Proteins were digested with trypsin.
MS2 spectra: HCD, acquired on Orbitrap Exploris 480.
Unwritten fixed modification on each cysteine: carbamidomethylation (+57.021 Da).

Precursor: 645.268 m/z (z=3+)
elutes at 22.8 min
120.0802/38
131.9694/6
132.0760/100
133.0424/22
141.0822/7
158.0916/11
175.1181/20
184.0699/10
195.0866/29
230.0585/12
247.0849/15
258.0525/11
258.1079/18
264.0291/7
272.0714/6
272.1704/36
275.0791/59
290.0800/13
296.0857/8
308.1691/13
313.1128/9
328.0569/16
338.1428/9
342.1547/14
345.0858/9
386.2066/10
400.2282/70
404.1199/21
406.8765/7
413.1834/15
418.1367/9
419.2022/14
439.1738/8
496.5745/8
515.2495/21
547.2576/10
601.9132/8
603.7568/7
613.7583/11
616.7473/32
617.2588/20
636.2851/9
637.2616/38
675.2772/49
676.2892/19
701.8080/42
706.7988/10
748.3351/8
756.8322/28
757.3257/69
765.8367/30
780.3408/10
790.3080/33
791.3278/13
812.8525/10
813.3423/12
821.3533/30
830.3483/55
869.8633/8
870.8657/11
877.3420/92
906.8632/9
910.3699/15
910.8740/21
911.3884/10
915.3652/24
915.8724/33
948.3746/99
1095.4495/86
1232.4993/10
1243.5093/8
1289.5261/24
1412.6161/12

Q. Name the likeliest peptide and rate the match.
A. NCEQLGHFASDCDQPR [0.99]

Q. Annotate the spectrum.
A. 948.3746 y8+, 877.3420 y7+, 1095.4495 y9+, 400.2282 y3+, 757.3257 y13-NH3++, 275.0791 b2+, 830.3483 y14++, 675.2772 y5+, 701.8080 y12++, 120.0802 immonium F, 272.1704 y2+, 790.3080 y6+, 616.7473 y10++, 765.8367 y13++, 821.3533 y14-H2O++, 195.0866 int. GH, 756.8322 y13-H2O++, 1289.5261 y11+, 133.0424 immonium C(cam), 515.2495 y4+, 910.8740 y15++ isotope, 404.1199 b3+, 175.1181 y1+, 258.1079 int. EQ, 910.3699 y15++, 247.0849 a2+, 342.1547 int. GHF, 290.0800 int. CE, 308.1691 int. LGH, 258.0525 b2-NH3+, 158.0916 y1-NH3+, 1232.4993 y10+, 338.1428 y5++, 418.1367 int. CEQ, 439.1738 y7++

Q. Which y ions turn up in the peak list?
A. y1, y2, y3, y4, y5, y6, y7, y8, y9, y10, y11, y12, y13, y14 and y15.

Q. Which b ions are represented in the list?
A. b2 and b3.

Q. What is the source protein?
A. ATP-dependent RNA helicase glh-4 (glh-4, O76743), residues 597 to 612.